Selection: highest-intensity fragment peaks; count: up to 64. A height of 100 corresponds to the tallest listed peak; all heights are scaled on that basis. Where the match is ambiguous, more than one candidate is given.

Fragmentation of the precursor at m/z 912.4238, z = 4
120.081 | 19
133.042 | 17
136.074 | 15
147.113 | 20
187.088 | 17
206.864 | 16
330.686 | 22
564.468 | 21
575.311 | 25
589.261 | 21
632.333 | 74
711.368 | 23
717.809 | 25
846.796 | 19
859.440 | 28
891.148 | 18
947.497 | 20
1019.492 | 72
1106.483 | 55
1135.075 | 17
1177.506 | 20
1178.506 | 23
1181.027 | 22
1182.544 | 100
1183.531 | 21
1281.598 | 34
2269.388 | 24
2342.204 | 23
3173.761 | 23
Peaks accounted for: y(1) +K at 147.113, y(6) at 575.311, y(7) +G at 632.333, y(11) at 1019.492, y(12) +Y at 1182.544, y(13) +V at 1281.598, b(11) at 1106.483, b(12) +A at 1177.506, Imm-F at 120.081, Imm-C(cam) at 133.042, Imm-Y at 136.074, b(12) 13C at 1178.506
ID: MVGGVEDEFAAAQELLGC(cam)MGSNVVYC(cam)GAVGTGQAAK (0.60); else something else (0.40)
Precursor neutral mass: 3645.666 Da

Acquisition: The sample material stems from Homo sapiens. Conditions of this sample: fraction: 04. Note that fragmentation was by HCD.